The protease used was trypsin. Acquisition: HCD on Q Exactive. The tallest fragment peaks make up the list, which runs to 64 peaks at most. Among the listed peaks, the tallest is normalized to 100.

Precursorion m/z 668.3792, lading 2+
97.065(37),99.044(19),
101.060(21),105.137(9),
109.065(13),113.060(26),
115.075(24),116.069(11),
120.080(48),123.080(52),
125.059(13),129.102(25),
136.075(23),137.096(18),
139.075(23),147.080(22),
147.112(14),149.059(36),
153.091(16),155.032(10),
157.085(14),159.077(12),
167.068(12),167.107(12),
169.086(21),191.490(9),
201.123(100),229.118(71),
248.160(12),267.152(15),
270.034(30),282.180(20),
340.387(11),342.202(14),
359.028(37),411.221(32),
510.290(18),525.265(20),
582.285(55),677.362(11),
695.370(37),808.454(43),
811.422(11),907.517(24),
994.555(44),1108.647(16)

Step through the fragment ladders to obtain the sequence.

The 2+ precursor ion, m/z 668.3792, has neutral mass 1334.744 Da.

We read the y series from the C-terminus, starting from water plus a proton (19.018):
y1 147.112: +128.094 = K
y2 248.160: +101.048 = T
y ion 525.265: +277.105 = possibly N + Y
y ion 582.285: +57.020 = G
y ion 695.370: +113.085 = L/I
y ion 808.454: +113.084 = L/I
y ion 907.517: +99.063 = V
y ion 994.555: +87.038 = S
The gap from the last y ion to the whole peptide (MH+) is 341.20, which corresponds to an unread stretch

b ions, from the N-terminus, starting at a proton (1.007):
b2 229.118: +228.111 = possibly D + L/I, or E + V, or M + P
b3 342.202: +113.084 = L/I

Combined: (228.111 Da)LSVLLG(277.105 Da)TK. These steps give only the mass of each gap. L stands for leucine or isoleucine, which have the same mass.

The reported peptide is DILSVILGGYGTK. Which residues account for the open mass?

228.111 = DI (calculated 228.111)
277.105 = GYG (calculated 277.106)
The peptide's calculated mass is 1334.745 Da.

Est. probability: 99%
Labelled peaks:
- y1, 147.112
- y2, 248.160
- y5, 525.265
- y6, 582.285
- y7, 695.370
- y8, 808.454
- y9, 907.517
- y10, 994.555
- b2, 229.118
- b3, 342.202
- y1-H2O, 129.102
- y7-H2O, 677.362
- b4-H2O, 411.221
- b5-H2O, 510.290
- a2, 201.123
- GT internal, 159.077
- immonium Y, 136.075